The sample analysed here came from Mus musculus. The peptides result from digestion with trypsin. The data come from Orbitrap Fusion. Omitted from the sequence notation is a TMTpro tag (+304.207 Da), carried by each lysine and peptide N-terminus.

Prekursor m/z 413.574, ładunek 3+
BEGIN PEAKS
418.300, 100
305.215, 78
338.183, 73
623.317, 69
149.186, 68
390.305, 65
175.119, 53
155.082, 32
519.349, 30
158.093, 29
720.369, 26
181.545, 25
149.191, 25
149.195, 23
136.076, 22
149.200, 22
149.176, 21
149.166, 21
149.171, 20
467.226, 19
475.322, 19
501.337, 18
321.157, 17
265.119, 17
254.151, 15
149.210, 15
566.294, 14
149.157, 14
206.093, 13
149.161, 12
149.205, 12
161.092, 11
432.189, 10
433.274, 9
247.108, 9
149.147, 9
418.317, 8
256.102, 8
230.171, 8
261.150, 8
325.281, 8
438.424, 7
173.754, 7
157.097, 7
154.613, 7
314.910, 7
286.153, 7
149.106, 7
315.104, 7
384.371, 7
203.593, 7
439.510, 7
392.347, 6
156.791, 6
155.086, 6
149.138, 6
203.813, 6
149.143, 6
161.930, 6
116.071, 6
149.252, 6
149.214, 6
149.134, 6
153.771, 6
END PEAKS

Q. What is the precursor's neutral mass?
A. 1237.700 Da, which is the difference m/z − 1.00728 multiplied by 3.

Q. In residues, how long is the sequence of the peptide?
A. Residue count: 8.

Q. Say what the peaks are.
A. 175.12 -> y1 +R | 338.18 -> y2 +Y | 467.23 -> y3 +E | 566.29 -> y4 +V | 623.32 -> y5 +G | 720.37 -> y6 +P | 418.30 -> b1 +L | 519.35 -> b2 +T | 158.09 -> y1-NH3 | 321.16 -> y2-NH3 | 501.34 -> b2-H2O | 390.31 -> a1 | 155.08 -> int(PG) | 157.10 -> int(GV) | 254.15 -> int(PGV) | 136.08 -> immonium Y | 305.22 -> whole tag

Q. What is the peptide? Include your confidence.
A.
- LTPGVEYR (99%)